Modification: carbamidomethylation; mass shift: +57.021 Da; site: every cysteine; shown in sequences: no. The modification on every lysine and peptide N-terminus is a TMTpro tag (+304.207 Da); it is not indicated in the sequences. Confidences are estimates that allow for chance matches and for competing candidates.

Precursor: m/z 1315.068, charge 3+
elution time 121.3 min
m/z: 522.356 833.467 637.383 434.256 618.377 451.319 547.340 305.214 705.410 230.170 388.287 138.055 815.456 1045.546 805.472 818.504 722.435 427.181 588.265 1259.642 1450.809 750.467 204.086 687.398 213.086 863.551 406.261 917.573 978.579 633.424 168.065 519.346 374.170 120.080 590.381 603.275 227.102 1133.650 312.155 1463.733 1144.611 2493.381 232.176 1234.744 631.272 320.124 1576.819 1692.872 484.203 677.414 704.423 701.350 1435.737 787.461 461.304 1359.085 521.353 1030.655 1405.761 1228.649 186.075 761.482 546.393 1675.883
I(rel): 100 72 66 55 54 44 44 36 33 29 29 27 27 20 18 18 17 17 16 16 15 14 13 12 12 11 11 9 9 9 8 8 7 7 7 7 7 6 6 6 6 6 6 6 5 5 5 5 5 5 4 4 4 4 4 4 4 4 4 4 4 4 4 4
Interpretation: ELASQPDVDGFLVGGASLKPEFVDIIN[+0.9840]AK
Confidence: 99%
Mods: deamidation on N27
Molecular formula: C161[13C]21H291N35[15N]6O54
Calculated monoisotopic mass: 3942.1812 Da
Share of listed intensity explained: 79%
Backbone bonds with an ion: 18 of 28
Protein's organism: Mus musculus
Residues the ladder does not order: P6-D7, G10-F11, G14-K19, P20-V23
Fragment assignments:
| m/z | ion |
|---|---|
| 451.32 | y1 |
| 522.36 | y2 |
| 637.38 | y3 |
| 750.47 | y4 |
| 863.55 | y5 |
| 978.58 | y6 |
| 1450.81 | y10 |
| 434.26 | b1 |
| 547.34 | b2 |
| 618.38 | b3 |
| 705.41 | b4 |
| 833.47 | b5 |
| 1045.55 | b7 |
| 1144.61 | b8 |
| 1259.64 | b9 |
| 1463.73 | b11 |
| 1576.82 | b12 |
| 1675.88 | b13 |
| 2493.38 | b19 |
| 687.40 | b4-H2O |
| 815.46 | b5-H2O |
| 406.26 | a1 |
| 519.35 | a2 |
| 590.38 | a3 |
| 677.41 | a4 |
| 805.47 | a5 |
| 1435.74 | a11 |
| 213.09 | internal PD |
| 227.10 | internal PE |
| 312.16 | internal PDV |
| 320.12 | internal DGF |
| 374.17 | internal PEF |
| 427.18 | internal PDVD |
| 484.20 | internal PDVDG |
| 546.39 | internal LK |
| 588.27 | internal PEFVD |
| 631.27 | internal PDVDGF |
| 633.42 | internal SLK |
| 701.35 | internal PEFVDI |
| 120.08 | imm. F |
| 305.21 | intact tag |

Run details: This sample is of Mus musculus origin. Recorded for this sample: material: chondrocytes; extract: total protein (unenriched); fraction: 04. Digestion protease: trypsin. The data come from Orbitrap Fusion Lumos.